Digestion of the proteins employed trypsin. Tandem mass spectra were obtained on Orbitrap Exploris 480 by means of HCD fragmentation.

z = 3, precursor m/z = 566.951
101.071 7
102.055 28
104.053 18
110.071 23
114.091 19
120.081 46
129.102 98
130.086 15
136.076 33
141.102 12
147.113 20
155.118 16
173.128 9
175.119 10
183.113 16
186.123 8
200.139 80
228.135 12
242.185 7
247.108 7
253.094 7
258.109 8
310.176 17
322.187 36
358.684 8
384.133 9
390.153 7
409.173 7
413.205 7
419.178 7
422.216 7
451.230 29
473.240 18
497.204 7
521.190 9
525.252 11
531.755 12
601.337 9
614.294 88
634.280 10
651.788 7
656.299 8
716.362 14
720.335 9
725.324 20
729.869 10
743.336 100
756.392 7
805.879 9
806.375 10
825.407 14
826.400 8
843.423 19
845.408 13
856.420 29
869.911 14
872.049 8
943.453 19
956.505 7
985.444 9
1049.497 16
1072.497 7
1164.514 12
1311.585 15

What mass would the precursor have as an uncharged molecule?
It comes to 1697.831 Da, via (m/z − 1.00728) × 3.

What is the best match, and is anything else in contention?
LKQEQESLEYEFR (0.98)

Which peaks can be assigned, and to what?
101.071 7 imm(Q)
102.055 28 imm(E)
104.053 18 ?
110.071 23 ?
114.091 19 ?
120.081 46 imm(F)
129.102 98 ?
130.086 15 ?
136.076 33 imm(Y)
141.102 12 ?
147.113 20 ?
155.118 16 ?
173.128 9 ?
175.119 10 y1
183.113 16 ?
186.123 8 ?
200.139 80 ?
228.135 12 ?
242.185 7 b2
247.108 7 ?
253.094 7 ?
258.109 8 int. QE
310.176 17 ?
322.187 36 y2
358.684 8 ?
384.133 9 ?
390.153 7 ?
409.173 7 ?
413.205 7 b7-H2O²⁺
419.178 7 ?
422.216 7 b7²⁺
451.230 29 y3
473.240 18 ?
497.204 7 ?
521.190 9 ?
525.252 11 ?
531.755 12 ?
601.337 9 ?
614.294 88 y4
634.280 10 ?
651.788 7 ?
656.299 8 y10-H2O²⁺
716.362 14 ?
720.335 9 ?
725.324 20 y5-H2O
729.869 10 ?
743.336 100 y5
756.392 7 b6
805.879 9 ?
806.375 10 ?
825.407 14 b7-H2O
826.400 8 b7-NH3
843.423 19 b7
845.408 13 ?
856.420 29 y6
869.911 14 ?
872.049 8 ?
943.453 19 y7
956.505 7 b8
985.444 9 ?
1049.497 16 ?
1072.497 7 y8
1164.514 12 ?
1311.585 15 y10-H2O